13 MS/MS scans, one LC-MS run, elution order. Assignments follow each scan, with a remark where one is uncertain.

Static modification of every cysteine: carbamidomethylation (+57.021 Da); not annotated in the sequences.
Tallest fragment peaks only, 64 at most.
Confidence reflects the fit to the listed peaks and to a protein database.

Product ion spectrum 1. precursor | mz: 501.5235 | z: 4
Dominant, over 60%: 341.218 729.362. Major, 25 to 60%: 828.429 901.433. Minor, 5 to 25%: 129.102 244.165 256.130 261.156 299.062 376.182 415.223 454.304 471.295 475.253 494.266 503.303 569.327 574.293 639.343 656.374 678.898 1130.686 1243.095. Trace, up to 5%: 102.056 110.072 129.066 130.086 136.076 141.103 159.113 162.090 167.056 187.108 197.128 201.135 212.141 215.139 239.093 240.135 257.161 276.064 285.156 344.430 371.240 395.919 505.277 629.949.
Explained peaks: 261.156 y2 +NK, 376.182 y3 +D, 475.253 y4 +V, 257.161 b2 +KQ, 471.295 b4 +TI, 656.374 b6 +AN, 129.102 y1-18, 130.086 y1-17, 901.433 y8-17, 240.135 b2-17, 639.343 b6-17, 285.156 internal-ANV, 415.223 internal-ESVV, 102.056 imm. E
Candidate: KQTIANVTTKQESVVDNK
Est. probability: 90%
Precursor neutral mass: 2002.065 Da
Probably co-isolated: SSVCDIPPK, 2+, precursor 501.75. Ions: 244.165 y2, 341.218 y3, 454.304 y4, 569.327 y5, 729.362 y6, 828.429 y7

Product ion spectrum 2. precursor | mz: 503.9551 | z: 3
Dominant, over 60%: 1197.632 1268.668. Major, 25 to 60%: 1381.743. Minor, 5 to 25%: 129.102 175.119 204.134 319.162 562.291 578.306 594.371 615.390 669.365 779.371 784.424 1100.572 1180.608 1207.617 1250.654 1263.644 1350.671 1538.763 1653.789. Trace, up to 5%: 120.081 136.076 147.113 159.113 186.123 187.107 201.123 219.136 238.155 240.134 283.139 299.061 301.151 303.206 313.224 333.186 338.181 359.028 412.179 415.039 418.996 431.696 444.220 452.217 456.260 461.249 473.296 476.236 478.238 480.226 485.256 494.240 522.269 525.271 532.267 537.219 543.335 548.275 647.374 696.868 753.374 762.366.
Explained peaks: 175.119 y1 +R, 473.296 y4 +AAR, 1100.572 y10, 1197.632 y11 +P, 1268.668 y12 +A, 1381.743 y13 +L, 313.224 b3 +KLA, 456.260 y4-17, 1180.608 y11-17, 1250.654 y12-18, 283.139 internal-PGQ, 412.179 internal-PGQE
Candidate: KLAPGQEALEAARR
Est. probability: 90%
Precursor neutral mass: 1508.843 Da

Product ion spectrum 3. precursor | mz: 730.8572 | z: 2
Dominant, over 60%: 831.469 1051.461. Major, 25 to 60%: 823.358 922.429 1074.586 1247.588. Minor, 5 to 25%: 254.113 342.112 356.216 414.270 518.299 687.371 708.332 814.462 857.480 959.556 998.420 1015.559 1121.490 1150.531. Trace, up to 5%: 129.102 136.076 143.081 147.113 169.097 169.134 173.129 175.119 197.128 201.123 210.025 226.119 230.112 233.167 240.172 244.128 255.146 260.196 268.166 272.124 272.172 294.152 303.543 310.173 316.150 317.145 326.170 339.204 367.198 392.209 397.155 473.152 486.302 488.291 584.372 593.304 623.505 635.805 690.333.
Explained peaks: 175.119 y1 +R, 593.304 y5, 708.332 y6 +D, 823.358 y7 +D, 922.429 y8 +V, 1051.461 y9 +E, 1150.531 y10 +V, 1247.588 y11 +P, 143.081 b2 +AA, 268.166 internal-APV, 326.170 internal-PVE, 339.204 internal-AAPV
Candidate: AAAPVEVDDEAFAR
Est. probability: 99%
Precursor neutral mass: 1459.700 Da

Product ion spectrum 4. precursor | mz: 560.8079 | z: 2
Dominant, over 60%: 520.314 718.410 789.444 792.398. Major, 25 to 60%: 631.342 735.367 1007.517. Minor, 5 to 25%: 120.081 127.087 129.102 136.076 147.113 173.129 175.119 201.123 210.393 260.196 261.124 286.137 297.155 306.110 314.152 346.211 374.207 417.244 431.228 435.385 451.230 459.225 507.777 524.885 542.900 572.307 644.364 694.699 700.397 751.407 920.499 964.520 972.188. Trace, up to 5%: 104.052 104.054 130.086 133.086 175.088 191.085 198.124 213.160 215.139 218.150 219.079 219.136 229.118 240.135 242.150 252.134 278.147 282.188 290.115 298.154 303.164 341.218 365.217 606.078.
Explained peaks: 147.113 y1 +K, 260.196 y2 +I, 520.314 y4 +PY, 718.410 y6 +PT, 789.444 y7 +A, 920.499 y8 +M, 1007.517 y9 +S, 201.123 b2 +LS, 129.102 y1-18, 130.086 y1-17, 700.397 y6-18, 314.152 b3-18, 173.129 a2, 191.085 internal-SM-28, 219.079 internal-SM, 261.124 internal-PY, 290.115 internal-SMA, 374.207 internal-PYI, 459.225 internal-PTPY, 572.307 internal-PTPYI, 104.052 imm. M, 136.076 imm. Y
Candidate: LSMAPTPYIK
Est. probability: 99%
Precursor neutral mass: 1119.601 Da

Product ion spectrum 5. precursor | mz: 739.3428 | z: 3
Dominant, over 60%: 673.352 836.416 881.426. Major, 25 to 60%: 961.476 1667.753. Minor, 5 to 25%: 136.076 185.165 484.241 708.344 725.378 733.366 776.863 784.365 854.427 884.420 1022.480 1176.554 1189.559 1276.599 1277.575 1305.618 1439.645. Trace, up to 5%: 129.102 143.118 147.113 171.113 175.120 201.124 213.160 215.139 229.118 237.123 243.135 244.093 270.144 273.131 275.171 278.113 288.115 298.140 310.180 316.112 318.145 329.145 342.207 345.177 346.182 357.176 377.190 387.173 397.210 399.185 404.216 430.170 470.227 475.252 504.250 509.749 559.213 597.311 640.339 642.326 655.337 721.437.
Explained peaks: 175.120 y1 +R, 346.182 y3 +GN, 784.365 y6 +FYQ, 881.426 y7 +P, 509.749 y8^2 +H, 1189.559 y10 +GN, 1276.599 y11 +S, 1439.645 y12 +Y, 776.863 y13^2 +I, 1667.753 y14 +D, 1022.480 y17^2 +YNV, 318.145 b3-18, 329.145 internal-NVD, 136.076 imm. Y
Candidate: ATYNVDIYSGNHPFYQGNR
Est. probability: 99%
Precursor neutral mass: 2215.007 Da

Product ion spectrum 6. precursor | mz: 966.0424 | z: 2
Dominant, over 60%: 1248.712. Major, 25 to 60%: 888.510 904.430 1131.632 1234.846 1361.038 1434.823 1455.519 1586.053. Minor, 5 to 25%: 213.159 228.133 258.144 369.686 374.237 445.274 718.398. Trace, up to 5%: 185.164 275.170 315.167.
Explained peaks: 275.170 y2 +QK, 374.237 y3 +V, 445.274 y4 +A, 888.510 y9, 1131.632 y12 +SGV, 213.159 b2 +LV, 258.144 y2-17, 185.164 a2
Candidate: LVINSTTASGVGITATAVQK
Est. probability: 90%
Precursor neutral mass: 1930.070 Da

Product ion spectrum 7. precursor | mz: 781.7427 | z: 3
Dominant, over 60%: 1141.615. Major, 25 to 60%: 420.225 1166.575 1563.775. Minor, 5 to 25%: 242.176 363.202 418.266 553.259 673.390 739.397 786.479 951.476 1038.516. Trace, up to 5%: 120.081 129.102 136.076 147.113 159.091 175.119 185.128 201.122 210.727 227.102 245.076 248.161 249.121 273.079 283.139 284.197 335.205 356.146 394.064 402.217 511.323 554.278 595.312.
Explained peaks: 175.119 y1 +R, 673.390 y6, 786.479 y7 +I, 1141.615 y10 +PEE, 402.217 b3 +IKC, 595.312 b5-18, 283.139 internal-PNA, 356.146 internal-PEE, 120.081 imm. F
Candidate: IKCPNAGKDFAPEEISAQVLR
Est. probability: 90%
Precursor neutral mass: 2342.206 Da

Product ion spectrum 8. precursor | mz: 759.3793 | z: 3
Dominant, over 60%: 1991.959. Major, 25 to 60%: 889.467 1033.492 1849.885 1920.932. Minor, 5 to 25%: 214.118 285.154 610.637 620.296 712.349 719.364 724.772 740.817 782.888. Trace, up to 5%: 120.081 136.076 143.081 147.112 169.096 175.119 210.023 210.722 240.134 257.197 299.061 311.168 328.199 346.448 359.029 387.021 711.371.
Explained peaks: 175.119 y1 +R, 620.296 y6, 719.364 y7 +V, 889.467 y9 +GL, 782.888 y15^2, 1849.885 y18 +AVD, 1920.932 y19 +A, 1991.959 y20 +A, 143.081 b2 +AA, 214.118 b3 +A, 285.154 b4 +A, 712.349 b9, 120.081 imm. F
Candidate: AAAAAAAVDRAEGFDGLVSTAGER
Est. probability: 90%
Precursor neutral mass: 2275.116 Da

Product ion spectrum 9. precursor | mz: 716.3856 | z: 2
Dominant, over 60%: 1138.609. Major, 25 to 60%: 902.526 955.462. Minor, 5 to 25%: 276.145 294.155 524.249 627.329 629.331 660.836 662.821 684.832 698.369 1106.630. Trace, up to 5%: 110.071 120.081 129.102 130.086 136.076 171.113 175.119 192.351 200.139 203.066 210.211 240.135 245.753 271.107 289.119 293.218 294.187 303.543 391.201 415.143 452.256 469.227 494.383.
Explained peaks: 294.187 y2 +FK, 294.155 b3 +GVH, 1138.609 b11, 130.086 y1-17, 629.331 y11-18^2, 276.145 b3-18, 129.102 a2, 203.066 internal-SD, 110.071 imm. H, 120.081 imm. F
Candidate: GVHPTIISDAFFK
Est. probability: 60%
Other contenders: other 40%
Precursor neutral mass: 1430.757 Da

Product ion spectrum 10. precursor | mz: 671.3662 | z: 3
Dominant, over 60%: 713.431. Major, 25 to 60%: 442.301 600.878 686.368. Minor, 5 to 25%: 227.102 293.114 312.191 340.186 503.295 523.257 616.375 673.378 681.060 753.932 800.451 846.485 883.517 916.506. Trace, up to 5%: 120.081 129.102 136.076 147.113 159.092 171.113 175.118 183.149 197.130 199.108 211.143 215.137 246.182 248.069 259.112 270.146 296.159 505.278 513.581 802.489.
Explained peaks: 175.118 y1 +R, 503.295 y5, 616.375 y6 +I, 713.431 y7 +P, 293.114 b2 +YE, 916.506 y18-17^2, 296.159 internal-PTP, 312.191 internal-TPI, 136.076 imm. Y
Candidate: YETPTPIQAQGLPIALSGR
Est. probability: 90%
Precursor neutral mass: 2011.077 Da

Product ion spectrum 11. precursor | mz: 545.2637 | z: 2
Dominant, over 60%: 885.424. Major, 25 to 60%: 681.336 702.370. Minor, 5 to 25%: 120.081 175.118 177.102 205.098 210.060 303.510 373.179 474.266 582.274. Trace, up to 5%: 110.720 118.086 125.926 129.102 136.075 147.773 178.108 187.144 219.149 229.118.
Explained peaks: 175.118 y1 +R, 582.274 y4 +EFM, 681.336 y5 +V, 885.424 y7 +GF, 205.098 b2 +GF, 177.102 a2, 229.118 internal-VE, 120.081 imm. F
Candidate: GFGFVEFMR
Est. probability: 99%
Precursor neutral mass: 1088.513 Da

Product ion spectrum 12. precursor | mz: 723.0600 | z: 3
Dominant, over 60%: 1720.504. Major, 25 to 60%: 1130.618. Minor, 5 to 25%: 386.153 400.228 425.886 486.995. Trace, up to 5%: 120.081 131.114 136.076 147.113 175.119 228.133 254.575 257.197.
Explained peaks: 175.119 y1 +R, 400.228 y4 +PAG, 1130.618 y11, 228.133 b2 +LN, 120.081 imm. F, 136.076 imm. Y
Candidate: LNLYEGLPHAFLNAITPAGR
Est. probability: 60%
Other contenders: other 40%
Precursor neutral mass: 2166.158 Da

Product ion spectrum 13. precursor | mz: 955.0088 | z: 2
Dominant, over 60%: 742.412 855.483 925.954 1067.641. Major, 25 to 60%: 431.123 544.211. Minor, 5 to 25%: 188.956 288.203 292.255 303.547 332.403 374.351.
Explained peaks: 288.203 y2 +IR, 742.412 y6, 855.483 y7 +L, 1067.641 y9 +VL, 431.123 b4, 544.211 b5 +L
Candidate: (pyro)-QM(ox)GDLGQIVLLPELDIR
Est. probability: 90%
Precursor neutral mass: 1908.003 Da

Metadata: Sample organism: Chlamydomonas reinhardtii. Sample conditions: material: cells, membrane-enriched pellet; treatment: UV-B; time: 16 h; medium: High Salt Medium. Protease used: trypsin. Mass spectrometer: Q Exactive HF.